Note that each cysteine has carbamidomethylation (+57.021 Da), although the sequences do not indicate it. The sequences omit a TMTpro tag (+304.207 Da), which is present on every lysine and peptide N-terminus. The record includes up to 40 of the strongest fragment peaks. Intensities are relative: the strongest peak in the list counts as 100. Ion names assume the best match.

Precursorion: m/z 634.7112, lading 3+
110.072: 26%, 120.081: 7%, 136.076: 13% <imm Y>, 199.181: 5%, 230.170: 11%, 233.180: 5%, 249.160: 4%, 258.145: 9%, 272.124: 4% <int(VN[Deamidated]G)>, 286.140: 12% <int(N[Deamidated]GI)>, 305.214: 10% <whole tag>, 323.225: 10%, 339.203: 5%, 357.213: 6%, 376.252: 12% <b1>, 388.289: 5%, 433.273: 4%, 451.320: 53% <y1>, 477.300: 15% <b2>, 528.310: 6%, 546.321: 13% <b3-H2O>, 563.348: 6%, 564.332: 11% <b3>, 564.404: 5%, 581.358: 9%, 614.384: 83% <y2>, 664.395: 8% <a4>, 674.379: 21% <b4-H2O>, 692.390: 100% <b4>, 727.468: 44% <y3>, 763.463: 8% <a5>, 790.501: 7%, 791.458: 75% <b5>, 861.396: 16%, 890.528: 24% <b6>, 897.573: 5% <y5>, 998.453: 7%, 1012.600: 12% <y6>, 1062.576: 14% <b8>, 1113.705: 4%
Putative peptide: ATSQVVN[Deamidated]GIIYK
Match confidence: 99%
Mods: deamidation on N7 | Monoisotopic mass: 1901.1119 Da | Backbone bonds with an ion: 11 of 11 | Source protein: Kininogen-1-like (LOC112542810, A0A9F5IVD5) | Protein positions: 45-56 | Taxon: Python bivittatus | Observed mass: 1901.112 Da | Residues whose order the peaks leave open: none

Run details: The sample derives from Python bivittatus. Conditions of this sample: material: heart ventricle tissue; mixed: pooled feeding timepoints (TMT multiplex). The protease used was trypsin. MS instrument: Q Exactive HF-X. Fragment peaks have been charge-reduced to 1+ wherever their charge could be determined.